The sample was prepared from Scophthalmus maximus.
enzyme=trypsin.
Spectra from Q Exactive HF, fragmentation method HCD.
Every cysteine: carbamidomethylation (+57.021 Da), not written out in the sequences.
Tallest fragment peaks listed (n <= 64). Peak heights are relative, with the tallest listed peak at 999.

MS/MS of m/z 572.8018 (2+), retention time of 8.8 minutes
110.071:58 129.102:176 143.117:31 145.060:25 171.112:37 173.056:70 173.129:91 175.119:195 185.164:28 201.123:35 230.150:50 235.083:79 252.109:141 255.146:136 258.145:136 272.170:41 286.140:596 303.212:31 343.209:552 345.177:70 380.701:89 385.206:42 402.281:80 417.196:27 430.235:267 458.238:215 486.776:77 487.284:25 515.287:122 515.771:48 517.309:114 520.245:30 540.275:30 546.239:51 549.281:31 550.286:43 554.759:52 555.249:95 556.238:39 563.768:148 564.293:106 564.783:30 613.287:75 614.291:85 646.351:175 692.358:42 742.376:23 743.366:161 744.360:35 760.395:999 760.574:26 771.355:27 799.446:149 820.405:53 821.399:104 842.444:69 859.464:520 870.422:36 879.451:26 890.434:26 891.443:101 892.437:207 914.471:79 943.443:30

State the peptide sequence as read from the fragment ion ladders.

In neutral form, the 2+ precursor at m/z 572.8018 has a mass of 1143.589 Da.

Here is the y series, read from the C-terminus and starting from water plus a proton (19.018):
y1 175.119: +156.101 = R
y2 303.212: +128.093 = K
y3 402.281: +99.069 = V
y4 517.309: +115.028 = D
y5 646.351: +129.042 = E
y6 760.395: +114.044 = N
y7 859.464: +99.069 = V
End of the y ladder to MH+: 285.13 = tentatively E + R, or V + W, order unknown

Start at 1.007 (a proton) and follow the b series from the N-terminus:
b2 173.056: +172.049 = tentatively D + G, order unknown
b3 286.140: +113.084 = L/I
b4 385.206: +99.066 = V

These steps get as far as [172.049 Da]LVNEDVKR, leaving the gaps open. Any L could be I.

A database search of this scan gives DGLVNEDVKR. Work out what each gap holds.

172.049 Da is DG, whose residues add up to 172.048.
The whole peptide comes to 1143.588 Da, against 1143.589 measured.

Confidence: 99%
Ion assignments: internal GL-CO = 143.117 | a2 = 145.060 | internal GL = 171.112 | b2 = 173.056 | y1 = 175.119 | a3 = 258.145 | b3 = 286.140 | y2 = 303.212 | y6^2+ = 380.701 | b4 = 385.206 | y3 = 402.281 | y7^2+ = 430.235 | y8^2+ = 486.776 | y9^2+ = 515.287 | y4 = 517.309 | prec-NH3^2+ = 564.293 | y5 = 646.351 | y6-NH3 = 743.366 | y6 = 760.395 | y7-NH3 = 842.444 | y7 = 859.464